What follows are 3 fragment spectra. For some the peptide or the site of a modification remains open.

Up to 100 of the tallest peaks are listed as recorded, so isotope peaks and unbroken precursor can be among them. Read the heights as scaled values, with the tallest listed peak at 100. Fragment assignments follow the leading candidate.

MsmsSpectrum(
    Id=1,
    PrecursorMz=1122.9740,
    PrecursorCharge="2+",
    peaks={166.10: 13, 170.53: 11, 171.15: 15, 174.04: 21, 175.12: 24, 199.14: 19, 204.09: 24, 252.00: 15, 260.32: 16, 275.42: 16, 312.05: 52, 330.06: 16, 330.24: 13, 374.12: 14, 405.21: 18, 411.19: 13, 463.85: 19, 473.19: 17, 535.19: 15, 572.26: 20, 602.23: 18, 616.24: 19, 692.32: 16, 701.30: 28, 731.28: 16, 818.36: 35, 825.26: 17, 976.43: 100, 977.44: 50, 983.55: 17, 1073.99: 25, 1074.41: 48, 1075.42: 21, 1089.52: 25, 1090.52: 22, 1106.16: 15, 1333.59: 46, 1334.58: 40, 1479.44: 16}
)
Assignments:
175.12	y1
405.21	y3
692.32	y6
1074.41	y10
199.14	b2
572.26	b5
701.30	b6
818.36	y8-H3PO4
976.43	y10-H3PO4
1089.52	y11-H3PO4
1333.59	y13-H3PO4
171.15	a2
1073.99	p-H3PO4++
374.12	int(EDE)
473.19	int(VEDE)
977.44	y10-H3PO4 M+1
1075.42	y10 M+1
1090.52	y11-H3PO4 M+1
1334.58	y13-H3PO4 M+1
Top candidate: VVEDEEIDEIGTGS[Phospho]GTETER
Probability: 95%
Elemental formula: C87H142N23O44P | Precursor error: +0.7 ppm | Bonds covered: 7 of 19

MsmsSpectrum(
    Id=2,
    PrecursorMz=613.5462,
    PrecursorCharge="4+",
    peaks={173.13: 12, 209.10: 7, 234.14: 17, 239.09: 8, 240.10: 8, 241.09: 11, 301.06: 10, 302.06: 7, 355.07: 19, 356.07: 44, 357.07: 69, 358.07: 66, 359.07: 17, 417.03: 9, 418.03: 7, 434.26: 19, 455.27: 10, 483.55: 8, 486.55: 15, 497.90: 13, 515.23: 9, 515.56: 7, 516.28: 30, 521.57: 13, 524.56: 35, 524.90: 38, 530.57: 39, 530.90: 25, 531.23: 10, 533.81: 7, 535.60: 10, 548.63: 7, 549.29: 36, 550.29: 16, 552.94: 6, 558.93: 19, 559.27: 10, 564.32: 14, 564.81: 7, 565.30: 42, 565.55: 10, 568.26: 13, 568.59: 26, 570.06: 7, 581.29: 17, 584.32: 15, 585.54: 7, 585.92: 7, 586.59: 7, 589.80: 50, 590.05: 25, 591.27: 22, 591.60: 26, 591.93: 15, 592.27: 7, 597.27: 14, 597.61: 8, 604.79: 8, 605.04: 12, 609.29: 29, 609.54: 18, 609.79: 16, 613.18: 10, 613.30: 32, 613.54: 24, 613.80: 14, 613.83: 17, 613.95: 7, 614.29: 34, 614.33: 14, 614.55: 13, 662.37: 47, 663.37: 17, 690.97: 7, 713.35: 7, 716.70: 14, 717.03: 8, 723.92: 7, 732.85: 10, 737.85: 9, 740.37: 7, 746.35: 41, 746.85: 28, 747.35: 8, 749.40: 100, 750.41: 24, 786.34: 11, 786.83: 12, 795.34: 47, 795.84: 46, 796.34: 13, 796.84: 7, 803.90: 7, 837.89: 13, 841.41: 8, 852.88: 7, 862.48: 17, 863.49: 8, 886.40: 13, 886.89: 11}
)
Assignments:
234.14	y2
434.26	y4
549.29	y5
662.37	y6
749.40	y7
862.48	y8
455.27	b4
584.32	b5
713.35	b6
841.41	b7
795.34	b13++
530.57	b13+++
568.26	b14+++
597.27	b15+++
746.35	b13-H3PO4++
786.34	b13-H2O++
886.40	b15-H2O++
609.29	p-NH3++++
613.54	p++++
530.90	b13+++ M+1
531.23	b13+++ M+2
550.29	y5 M+1
568.59	b14+++ M+1
597.61	b15+++ M+1
609.54	p-NH3++++ M+1
609.79	p-NH3++++ M+2
613.80	p++++ M+1
663.37	y6 M+1
746.85	b13-H3PO4++ M+1
747.35	b13-H3PO4++ M+2
750.41	y7 M+1
786.83	b13-H2O++ M+1
795.84	b13++ M+1
796.34	b13++ M+2
796.84	b13++ M+3
863.49	y8 M+1
886.89	b15-H2O++ M+1
Top candidate: RGQLEEQHRS[Phospho]SSNLSLDSLSK
Probability: 45%
Competing matches: RGQLEEQHRSS[Phospho]SNLSLDSLSK 40%; RGQLEEQHRSSS[Phospho]NLSLDSLSK 15%
Localization is not certain.

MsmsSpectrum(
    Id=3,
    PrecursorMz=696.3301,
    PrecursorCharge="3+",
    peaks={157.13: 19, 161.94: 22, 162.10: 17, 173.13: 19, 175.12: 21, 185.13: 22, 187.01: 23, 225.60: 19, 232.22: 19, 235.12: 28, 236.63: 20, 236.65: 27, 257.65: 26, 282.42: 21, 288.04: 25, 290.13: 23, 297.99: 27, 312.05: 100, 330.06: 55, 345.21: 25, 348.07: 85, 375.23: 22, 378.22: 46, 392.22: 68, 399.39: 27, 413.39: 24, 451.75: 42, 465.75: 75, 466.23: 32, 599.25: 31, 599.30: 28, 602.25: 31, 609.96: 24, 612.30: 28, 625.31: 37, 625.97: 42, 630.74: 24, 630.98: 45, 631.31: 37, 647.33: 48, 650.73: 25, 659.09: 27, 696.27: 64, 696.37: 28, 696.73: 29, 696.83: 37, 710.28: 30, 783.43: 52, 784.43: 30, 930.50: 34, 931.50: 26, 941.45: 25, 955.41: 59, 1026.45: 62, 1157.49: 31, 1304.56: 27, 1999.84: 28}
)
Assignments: -
Top candidate: unknown

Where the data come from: Species in the dataset: Saccharomyces cerevisiae and Homo sapiens. These spectra were measured on Orbitrap Fusion Lumos.